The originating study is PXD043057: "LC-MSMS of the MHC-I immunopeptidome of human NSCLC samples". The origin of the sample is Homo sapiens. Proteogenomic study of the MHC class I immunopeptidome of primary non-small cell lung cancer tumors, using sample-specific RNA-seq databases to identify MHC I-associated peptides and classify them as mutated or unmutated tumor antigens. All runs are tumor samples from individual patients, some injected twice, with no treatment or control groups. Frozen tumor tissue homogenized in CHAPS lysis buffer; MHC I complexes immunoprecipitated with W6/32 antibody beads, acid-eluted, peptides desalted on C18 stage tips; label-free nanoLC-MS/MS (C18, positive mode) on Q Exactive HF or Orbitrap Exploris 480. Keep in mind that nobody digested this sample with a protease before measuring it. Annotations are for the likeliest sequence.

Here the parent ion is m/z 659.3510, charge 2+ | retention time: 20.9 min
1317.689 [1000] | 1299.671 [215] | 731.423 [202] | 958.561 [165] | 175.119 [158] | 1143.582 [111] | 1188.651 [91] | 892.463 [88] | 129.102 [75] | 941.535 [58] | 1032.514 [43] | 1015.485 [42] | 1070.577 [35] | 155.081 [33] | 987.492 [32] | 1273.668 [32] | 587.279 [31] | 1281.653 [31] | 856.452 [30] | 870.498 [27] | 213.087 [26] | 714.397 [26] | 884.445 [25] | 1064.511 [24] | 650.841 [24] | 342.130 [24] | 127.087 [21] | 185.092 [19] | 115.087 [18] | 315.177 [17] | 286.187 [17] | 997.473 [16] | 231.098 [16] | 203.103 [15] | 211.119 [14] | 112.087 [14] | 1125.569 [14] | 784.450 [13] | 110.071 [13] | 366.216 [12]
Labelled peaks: [(175.119, "y1 +R"), (731.423, "y6"), (366.216, "y6^2+"), (958.561, "y8 +AR"), (1188.651, "y10 +TE"), (231.098, "b2 +ET"), (587.279, "b5 +EAR"), (884.445, "b8 +PSI"), (1015.485, "b9 +M"), (1143.582, "b10 +K"), (286.187, "y2-NH3"), (714.397, "y6-NH3"), (870.498, "y7-NH3"), (941.535, "y8-NH3"), (1070.577, "y9-NH3"), (213.087, "b2-H2O"), (342.130, "b3-H2O"), (997.473, "b9-H2O"), (1125.569, "b10-H2O"), (203.103, "a2"), (856.452, "a8"), (987.492, "a9"), (650.841, "p-NH3^2+"), (1317.689, "p"), (112.087, "immonium R-NH3")]
Candidate: ETEARPSIMKR
Certainty: 99%
Other contenders: none
PTMs: none | Calculated mass: 1316.6871 Da | Mass error: +0.3 ppm | Backbone bonds with an ion: 7 of 10 | Order taken from the database: A4-R5, P6-I8